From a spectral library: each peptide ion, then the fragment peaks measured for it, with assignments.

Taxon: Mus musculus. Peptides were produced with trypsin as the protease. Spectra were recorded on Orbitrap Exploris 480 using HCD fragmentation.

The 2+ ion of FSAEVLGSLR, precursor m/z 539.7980
• 120.081 1000 immonium F
• 129.102 373
• 136.076 139
• 136.599 79
• 147.114 111
• 172.523 82
• 175.119 148 y(1)
• 185.127 76
• 207.113 226 a(2)
• 217.097 151 b(2)-H2O
• 235.109 122 b(2)
• 251.151 109
• 288.134 123 b(3)-H2O
• 338.184 85
• 432.258 169 y(4)
• 522.307 112
• 545.342 246 y(5)
• 644.405 399 y(6)
• 695.345 133
• 704.349 87 b(7)
• 730.378 99
• 764.423 88
• 773.457 248 y(7)
• 774.446 129
• 844.491 382 y(8)
• 931.535 237 y(9)
ID confidence: very strong, 99%

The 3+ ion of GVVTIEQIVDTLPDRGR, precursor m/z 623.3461
• 157.097 282 b(2)
• 173.130 106 VT-CO internal
• 175.119 84 y(1)
• 187.144 199 TI-CO internal
• 201.124 157 VT internal
• 215.139 77 TI internal
• 256.166 198 b(3)
• 258.108 80 EQ internal
• 339.204 156 b(4)-H2O
• 343.674 73
• 357.212 141 b(4)
• 388.244 140 y(3)
• 407.733 309 y(7)^2
• 408.229 138
• 514.777 137 y(9)^2
• 571.318 150 y(10)^2
• 600.318 98 y(5)
• 626.842 107 y(11)-NH3^2
• 635.349 292 y(11)^2
• 690.874 179 y(12)-H2O^2
• 694.328 84
• 699.872 886 y(12)^2
• 756.413 618 y(13)^2
• 785.432 76
• 806.935 1000 y(14)^2
• 814.468 117
• 856.467 457 y(15)^2
• 1097.744 78
ID confidence: very strong, 99%